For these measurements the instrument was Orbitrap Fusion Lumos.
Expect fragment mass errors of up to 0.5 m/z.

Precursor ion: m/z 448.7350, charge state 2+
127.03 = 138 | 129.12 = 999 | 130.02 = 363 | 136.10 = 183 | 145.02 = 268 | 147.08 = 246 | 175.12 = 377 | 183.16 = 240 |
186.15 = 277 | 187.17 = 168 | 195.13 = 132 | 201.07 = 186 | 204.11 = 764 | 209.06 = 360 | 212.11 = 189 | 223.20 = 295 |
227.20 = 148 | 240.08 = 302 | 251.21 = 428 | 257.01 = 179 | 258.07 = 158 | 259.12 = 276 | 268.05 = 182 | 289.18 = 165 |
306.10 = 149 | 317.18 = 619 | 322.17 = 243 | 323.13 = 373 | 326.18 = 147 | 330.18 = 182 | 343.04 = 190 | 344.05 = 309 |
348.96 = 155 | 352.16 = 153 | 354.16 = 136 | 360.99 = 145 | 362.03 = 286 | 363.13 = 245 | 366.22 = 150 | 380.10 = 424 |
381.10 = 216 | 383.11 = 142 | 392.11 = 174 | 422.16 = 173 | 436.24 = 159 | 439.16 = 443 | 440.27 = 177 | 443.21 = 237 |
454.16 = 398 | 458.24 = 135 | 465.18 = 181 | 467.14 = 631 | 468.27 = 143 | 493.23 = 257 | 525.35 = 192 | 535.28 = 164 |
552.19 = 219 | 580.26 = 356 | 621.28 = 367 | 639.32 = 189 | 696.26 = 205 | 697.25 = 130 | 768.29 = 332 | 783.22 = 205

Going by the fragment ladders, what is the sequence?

The neutral mass calculated from the precursor m/z 448.7350 and charge 2+ is 895.455 Da.

We read the y series from the C-terminus, starting from water plus a proton (19.018):
y1 147.08: +128.06 = K/Q
y2 204.11: +57.03 = G
y3 317.18: +113.07 = L/I
y4 454.16: +136.98 = H
y5 525.35: +71.19 = A
y6 639.32: +113.97 = N
y7 696.26: +56.94 = G
The last y ion falls 200.20 short of MH+, which corresponds to a gap consistent with A + E, or C + P, or L/I + S, or T + V

Stepping through the b ions from the N-terminus, beginning from a proton (1.007):
b2 201.07: +200.06 = a gap consistent with A + E, or C + P, or L/I + S, or T + V
b3 258.07: +57.00 = G
b5 443.21: +185.14 = a gap consistent with A + N, or G + K/Q
b6 580.26: +137.05 = H
Final b -> MH+ less water: 298.19 = a stretch that the mass alone does not identify

Result: <200.06>GNAHLG(K/Q), incomplete where a mass is shown. L = Leu or Ile.

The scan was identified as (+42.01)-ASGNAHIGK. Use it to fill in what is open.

(+42.01)-AS weighs 200.080, for the gap of 200.06.
Total: 895.451 Da calculated, 895.455 Da from the precursor.

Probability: 0.99
Fragment annotation: 129.12: y1-H2O, 147.08: y1, 201.07: b2, 204.11: y2, 240.08: b3-H2O, 258.07: b3, 317.18: y3, 354.16: b4-H2O, 443.21: b5, 454.16: y4, 525.35: y5, 580.26: b6, 639.32: y6, 696.26: y7